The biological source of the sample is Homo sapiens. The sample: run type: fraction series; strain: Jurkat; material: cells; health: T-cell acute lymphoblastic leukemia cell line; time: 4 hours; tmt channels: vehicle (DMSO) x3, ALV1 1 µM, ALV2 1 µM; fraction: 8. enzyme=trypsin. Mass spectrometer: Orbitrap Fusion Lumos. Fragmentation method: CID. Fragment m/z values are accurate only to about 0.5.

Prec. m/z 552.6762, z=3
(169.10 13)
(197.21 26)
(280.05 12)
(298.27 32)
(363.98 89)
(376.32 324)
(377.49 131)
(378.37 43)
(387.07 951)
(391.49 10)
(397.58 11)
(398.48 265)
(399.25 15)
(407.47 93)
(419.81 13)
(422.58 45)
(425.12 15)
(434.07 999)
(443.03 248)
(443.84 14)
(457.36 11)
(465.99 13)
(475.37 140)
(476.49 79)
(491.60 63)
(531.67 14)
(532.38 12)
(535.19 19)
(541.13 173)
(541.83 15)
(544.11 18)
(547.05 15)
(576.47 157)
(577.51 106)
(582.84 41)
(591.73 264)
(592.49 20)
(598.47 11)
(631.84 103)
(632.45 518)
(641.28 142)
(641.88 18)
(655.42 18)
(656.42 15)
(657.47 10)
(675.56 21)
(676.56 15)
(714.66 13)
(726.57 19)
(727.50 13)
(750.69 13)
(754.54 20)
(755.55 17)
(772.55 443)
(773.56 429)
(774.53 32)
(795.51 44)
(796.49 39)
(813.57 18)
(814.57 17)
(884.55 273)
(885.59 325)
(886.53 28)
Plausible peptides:
* (tmt)-GPTLGASAPVTVK(tmt): almost certain
PTMs: a TMT 6/10/11-plex tag on the N-terminus and a TMT 6/10/11-plex tag on K13; Chemical formula: C69[13C]8H132N16[15N]2O21; Monoisotopic mass: 1655.0024 Da; Explained intensity: 68%; Protein: E3 ubiquitin-protein ligase MSL2 (MSL2, Q9HCI7); Location: 363-375; Protein's organism: Homo sapiens; Precursor neutral mass: 1655.007 Da; Order taken from the database: G1-A6
Peak identities: b(6)(2+) = 363.98 | y(1) = 376.32 | y(5)(2+) = 387.07 | b(7)-18(2+) = 398.48 | b(7)(2+) = 407.47 | y(6)(2+) = 422.58 | b(8)-18(2+) = 434.07 | b(8)(2+) = 443.03 | y(2) = 475.37 | b(9)(2+) = 491.60 | b(10)(2+) = 541.13 | y(3) = 576.47 | b(11)(2+) = 591.73 | b(12)-18(2+) = 631.84 | b(12)(2+) = 641.28 | y(4) = 675.56 | y(5)-18 = 754.54 | y(5) = 772.55 | b(7)-18 = 795.51 | b(8) = 884.55